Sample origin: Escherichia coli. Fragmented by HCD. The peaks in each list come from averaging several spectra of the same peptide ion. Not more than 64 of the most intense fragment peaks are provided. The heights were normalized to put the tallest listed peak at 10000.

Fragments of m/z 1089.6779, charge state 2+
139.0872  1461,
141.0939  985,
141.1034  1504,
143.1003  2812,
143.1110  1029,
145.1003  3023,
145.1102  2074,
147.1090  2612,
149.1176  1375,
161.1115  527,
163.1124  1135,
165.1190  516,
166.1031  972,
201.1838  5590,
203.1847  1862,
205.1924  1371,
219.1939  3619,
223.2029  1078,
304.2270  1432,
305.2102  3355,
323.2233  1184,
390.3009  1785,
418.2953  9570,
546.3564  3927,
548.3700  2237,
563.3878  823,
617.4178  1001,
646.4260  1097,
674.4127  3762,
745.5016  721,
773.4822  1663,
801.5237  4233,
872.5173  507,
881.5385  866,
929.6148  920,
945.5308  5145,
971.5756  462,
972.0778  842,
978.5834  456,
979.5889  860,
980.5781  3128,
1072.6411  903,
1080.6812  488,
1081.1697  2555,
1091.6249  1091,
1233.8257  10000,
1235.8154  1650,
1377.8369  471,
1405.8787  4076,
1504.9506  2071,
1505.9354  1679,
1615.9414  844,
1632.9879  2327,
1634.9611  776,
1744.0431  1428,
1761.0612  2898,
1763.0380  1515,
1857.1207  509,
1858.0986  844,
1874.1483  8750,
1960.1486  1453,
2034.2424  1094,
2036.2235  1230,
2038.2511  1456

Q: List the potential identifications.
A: [iTRAQ8plex]-LQQVGDK[iTRAQ8plex]PRPK[iTRAQ8plex] (99%)

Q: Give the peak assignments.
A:
y5 1233.83
b1 418.30
b6 945.53
y4 801.52
y7 1405.88
b2 546.36
b3 674.41
whole tag 305.21
y10 1761.06
parent-NH3^2 1081.17
y9 1632.99
y2 548.37
y8 1504.95
a1 390.30
y8 M+1 1505.94
b4 773.48
y10-NH3 1744.04
a3 646.43
y5^2 617.42
y10-NH3^2 872.52
parent-H2O^2 1080.68
b7 1377.84

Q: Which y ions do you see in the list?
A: y2, y4, y5, y7, y8, y9 and y10.

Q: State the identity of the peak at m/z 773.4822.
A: The ion at m/z 773.4822 is b4, corresponding to the first 4 residues (LQQV), charge 1+.

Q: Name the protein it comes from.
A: Transcription termination/antitermination protein NusG (nusG, P0AFG0), residues 115 to 125.